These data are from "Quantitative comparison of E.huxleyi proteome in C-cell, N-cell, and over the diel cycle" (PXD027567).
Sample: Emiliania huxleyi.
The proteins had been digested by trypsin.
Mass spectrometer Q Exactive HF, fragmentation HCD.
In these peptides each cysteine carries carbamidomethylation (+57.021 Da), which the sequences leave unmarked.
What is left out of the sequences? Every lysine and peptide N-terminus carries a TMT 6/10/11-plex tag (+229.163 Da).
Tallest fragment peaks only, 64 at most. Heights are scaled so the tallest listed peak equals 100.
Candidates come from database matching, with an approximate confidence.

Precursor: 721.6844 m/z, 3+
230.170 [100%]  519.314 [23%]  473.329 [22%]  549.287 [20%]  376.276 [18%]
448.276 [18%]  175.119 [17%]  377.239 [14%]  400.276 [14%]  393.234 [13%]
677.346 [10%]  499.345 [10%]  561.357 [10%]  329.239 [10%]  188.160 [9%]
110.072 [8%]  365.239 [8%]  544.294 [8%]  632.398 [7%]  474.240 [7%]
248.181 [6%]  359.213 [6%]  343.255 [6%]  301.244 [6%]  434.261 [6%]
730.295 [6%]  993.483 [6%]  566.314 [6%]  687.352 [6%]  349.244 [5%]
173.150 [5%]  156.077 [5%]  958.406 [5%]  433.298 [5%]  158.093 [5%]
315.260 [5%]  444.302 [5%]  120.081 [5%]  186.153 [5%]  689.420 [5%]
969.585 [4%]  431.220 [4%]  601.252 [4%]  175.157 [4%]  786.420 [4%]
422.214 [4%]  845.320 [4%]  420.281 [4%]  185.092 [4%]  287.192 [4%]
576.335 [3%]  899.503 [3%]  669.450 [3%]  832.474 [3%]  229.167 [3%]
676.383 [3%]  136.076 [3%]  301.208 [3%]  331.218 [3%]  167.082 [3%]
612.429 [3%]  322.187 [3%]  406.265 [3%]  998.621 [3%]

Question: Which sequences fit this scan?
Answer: GFDQTTNVILDECHER (confidence 0.99)

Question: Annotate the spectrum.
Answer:
ion	m/z
y1 +R	175.119
y4 +CHE	601.252
y5 +E	730.295
y6 +D	845.320
y7 +L	958.406
b1 +G	287.192
b2 +F	434.261
b3 +D	549.287
b4 +Q	677.346
b7 +TTN	993.483
y1-NH3	158.093
a2	406.265
H immonium	110.072
F immonium	120.081
cleaved tag	230.170

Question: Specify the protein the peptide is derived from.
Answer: U6 snRNA-associated Sm-like protein LSm8 (LSM8, A0A7S3WVK9), residues 50 to 65.